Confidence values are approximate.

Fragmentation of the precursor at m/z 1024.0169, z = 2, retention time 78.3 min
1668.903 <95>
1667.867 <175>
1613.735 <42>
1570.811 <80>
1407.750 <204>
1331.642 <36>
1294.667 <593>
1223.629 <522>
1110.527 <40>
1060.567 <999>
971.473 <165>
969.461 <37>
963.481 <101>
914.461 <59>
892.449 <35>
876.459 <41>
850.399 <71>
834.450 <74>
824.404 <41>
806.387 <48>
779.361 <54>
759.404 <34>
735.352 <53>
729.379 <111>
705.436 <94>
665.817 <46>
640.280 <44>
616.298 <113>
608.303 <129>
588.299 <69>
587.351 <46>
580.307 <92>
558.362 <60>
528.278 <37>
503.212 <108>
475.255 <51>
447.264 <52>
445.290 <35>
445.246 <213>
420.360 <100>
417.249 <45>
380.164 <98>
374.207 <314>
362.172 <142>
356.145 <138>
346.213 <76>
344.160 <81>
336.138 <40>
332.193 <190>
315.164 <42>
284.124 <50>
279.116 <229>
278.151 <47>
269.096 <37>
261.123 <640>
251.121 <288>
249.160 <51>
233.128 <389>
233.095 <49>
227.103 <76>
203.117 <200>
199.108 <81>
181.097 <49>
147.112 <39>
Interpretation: FMTPYIAYPEEFLINAK, near certain, 99%
Chemical formula: C99H143N19O26S
Cleavages seen: 11 of 16
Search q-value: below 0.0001
From protein: Neprilysin-2-like (LOC103516775, A0A1S3DE08)
Taxon: Diaphorina citri
Observed mass: 2046.019 Da
Matched peaks: 1060.567 is y9 | 261.123 is PY internal | 1294.667 is y11 | 1223.629 is y10 | 233.128 is PY-28 internal | 374.207 is PYI internal | 251.121 is a2 | 279.116 is b2 | 445.246 is PYIA internal | 1407.750 is y12 | 332.193 is y3 | 1667.867 is y14 | 362.172 is TPY internal | 356.145 is PEE internal | 608.303 is PYIAY internal | 616.298 is PEEFL internal | 729.379 is PEEFLI internal | 503.212 is PEEF internal | 380.164 is b3 | 705.436 is y6 | 344.160 is TPY-18 internal | 199.108 is TP internal | 1570.811 is y13 | 227.103 is PE internal | 558.362 is y5 | 735.352 is b6-18 | 475.255 is TPYI internal | 233.095 is MT internal | 181.097 is TP-18 internal | 806.387 is b7-18 | 640.280 is b5 | 315.164 is y3-17 | 824.404 is b7 | 147.112 is y1 | 969.461 is b8-18

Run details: Sample from Diaphorina citri. Peptides were produced with trypsin as the protease. The measurements were made on Q Exactive.